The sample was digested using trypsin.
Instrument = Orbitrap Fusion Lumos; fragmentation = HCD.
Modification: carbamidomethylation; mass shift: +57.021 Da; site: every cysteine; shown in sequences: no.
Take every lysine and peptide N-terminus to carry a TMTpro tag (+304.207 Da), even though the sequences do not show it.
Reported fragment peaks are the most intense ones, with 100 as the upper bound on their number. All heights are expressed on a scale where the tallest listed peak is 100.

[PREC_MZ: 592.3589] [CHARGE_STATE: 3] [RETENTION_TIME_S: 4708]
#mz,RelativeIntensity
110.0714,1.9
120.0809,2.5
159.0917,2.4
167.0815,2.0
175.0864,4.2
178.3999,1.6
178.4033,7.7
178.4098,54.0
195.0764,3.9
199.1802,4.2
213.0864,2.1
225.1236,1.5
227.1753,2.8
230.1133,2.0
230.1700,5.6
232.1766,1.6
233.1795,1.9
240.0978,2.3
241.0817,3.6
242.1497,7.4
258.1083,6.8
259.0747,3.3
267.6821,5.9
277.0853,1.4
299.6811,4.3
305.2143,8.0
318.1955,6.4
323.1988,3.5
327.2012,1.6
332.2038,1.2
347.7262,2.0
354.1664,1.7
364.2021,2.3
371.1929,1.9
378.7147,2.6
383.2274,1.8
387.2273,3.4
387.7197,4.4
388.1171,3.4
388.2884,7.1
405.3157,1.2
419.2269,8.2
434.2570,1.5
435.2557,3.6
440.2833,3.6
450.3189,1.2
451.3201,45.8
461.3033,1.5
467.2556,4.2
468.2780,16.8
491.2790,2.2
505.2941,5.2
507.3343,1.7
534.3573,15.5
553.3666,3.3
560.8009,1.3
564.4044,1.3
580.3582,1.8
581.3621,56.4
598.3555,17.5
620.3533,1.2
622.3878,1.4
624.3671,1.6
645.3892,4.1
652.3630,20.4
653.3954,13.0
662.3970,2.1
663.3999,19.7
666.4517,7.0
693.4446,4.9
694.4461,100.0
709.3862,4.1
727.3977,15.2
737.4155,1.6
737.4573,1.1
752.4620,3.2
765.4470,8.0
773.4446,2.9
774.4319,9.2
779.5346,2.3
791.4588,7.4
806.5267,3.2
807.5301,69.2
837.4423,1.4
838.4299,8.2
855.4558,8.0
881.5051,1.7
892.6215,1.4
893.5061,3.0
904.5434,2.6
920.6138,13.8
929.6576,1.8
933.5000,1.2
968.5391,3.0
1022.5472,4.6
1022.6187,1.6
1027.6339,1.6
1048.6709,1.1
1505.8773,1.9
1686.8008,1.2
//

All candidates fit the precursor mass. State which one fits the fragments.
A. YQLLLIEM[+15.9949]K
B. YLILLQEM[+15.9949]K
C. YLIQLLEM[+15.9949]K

Choose B, YLILLQEM[+15.9949]K.

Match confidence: 0.99
What each peak is:
m/z 451.3201: y1
m/z 598.3555: y2
m/z 299.6811: y2^2
m/z 727.3977: y3
m/z 364.2021: y3^2
m/z 855.4558: y4
m/z 968.5391: y5
m/z 468.2780: b1
m/z 581.3621: b2
m/z 694.4461: b3
m/z 807.5301: b4
m/z 920.6138: b5
m/z 1048.6709: b6
m/z 534.3573: y2-CH4SO
m/z 267.6821: y2-CH4SO^2
m/z 663.3999: y3-CH4SO
m/z 709.3862: y3-H2O
m/z 332.2038: y3-CH4SO^2
m/z 791.4588: y4-CH4SO
m/z 837.4423: y4-H2O
m/z 838.4299: y4-NH3
m/z 419.2269: y4-H2O^2
m/z 904.5434: y5-CH4SO
m/z 645.3892: y8-H2O^2
m/z 440.2833: a1
m/z 553.3666: a2
m/z 666.4517: a3
m/z 779.5346: a4
m/z 892.6215: a5
m/z 199.1802: internal LI-CO
m/z 227.1753: internal LI
m/z 230.1133: internal QE-CO
m/z 240.0978: internal QE-H2O
m/z 242.1497: internal LQ
m/z 258.1083: internal QE
m/z 259.0747: internal EM[+15.9949]-H2O
m/z 277.0853: internal EM[+15.9949]
m/z 371.1929: internal LQE
m/z 305.2143: tag ion